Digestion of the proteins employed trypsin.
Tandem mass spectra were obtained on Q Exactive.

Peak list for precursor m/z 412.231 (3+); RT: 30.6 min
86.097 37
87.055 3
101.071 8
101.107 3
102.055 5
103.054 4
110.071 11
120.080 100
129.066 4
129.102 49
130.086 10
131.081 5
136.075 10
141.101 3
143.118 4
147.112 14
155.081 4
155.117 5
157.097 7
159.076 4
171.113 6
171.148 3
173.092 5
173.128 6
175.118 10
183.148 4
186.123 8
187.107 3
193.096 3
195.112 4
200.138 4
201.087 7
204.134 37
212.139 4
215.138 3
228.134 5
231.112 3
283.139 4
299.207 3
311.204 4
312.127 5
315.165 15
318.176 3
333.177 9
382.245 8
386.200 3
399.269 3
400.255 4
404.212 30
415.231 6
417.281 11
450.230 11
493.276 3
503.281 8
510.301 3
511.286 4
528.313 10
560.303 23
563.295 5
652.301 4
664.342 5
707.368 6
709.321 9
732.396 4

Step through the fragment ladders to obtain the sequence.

The precursor m/z of 412.231 at charge 3+ translates to a neutral mass of 1233.671 Da.

y ions: C-terminus first, starting mass water plus a proton (19.018):
y1 147.112: +128.094 = K
y2 204.134: +57.022 = G
y3 333.177: +129.043 = E
y4 404.212: +71.035 = A
y5 503.281: +99.069 = V
y6 560.303: +57.022 = G
y7 707.368: +147.065 = F
End of the y ladder to MH+: 527.31 = an unassigned stretch

Reading from the N-terminal end, the b series starts at a proton (1.007):
b? 299.207: +298.200 = an unassigned stretch
b? 400.255: +101.048 = T
b? 528.313: +128.058 = Q
b? 732.396: +204.083 = a gap (could be F + G, in either order)

What the steps support is <298.200>TQFGVAEGK; they leave the rest open.

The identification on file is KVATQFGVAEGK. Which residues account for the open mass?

KVA weighs 298.200, for the gap of 298.200.
Whole peptide: calculated 1233.672 Da, measured 1233.671.

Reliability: 99%
Assigned peaks: imm. F = 120.080; y1-18 = 129.102; y2 = 204.134; y4 = 404.212; y6 = 560.303; y3-18 = 315.165; y1 = 147.112; b5 = 528.313; y1-17 = 130.086; y3 = 333.177; imm. Q = 101.071; y2-18 = 186.123; y5 = 503.281; b4-18 = 382.245; int. AE = 201.087; int. GV = 157.097; y7 = 707.368; int. VA = 171.113; int. AT = 173.092; int. GVA = 228.134; imm. E = 102.055; int. AT-18 = 155.081; int. VA-28 = 143.118; b7 = 732.396; b4 = 400.255; b5-17 = 511.286; b5-18 = 510.301; b3-18^2+ = 141.101; a1 = 101.107; y2-17 = 187.107; y4-18 = 386.200; b3 = 299.207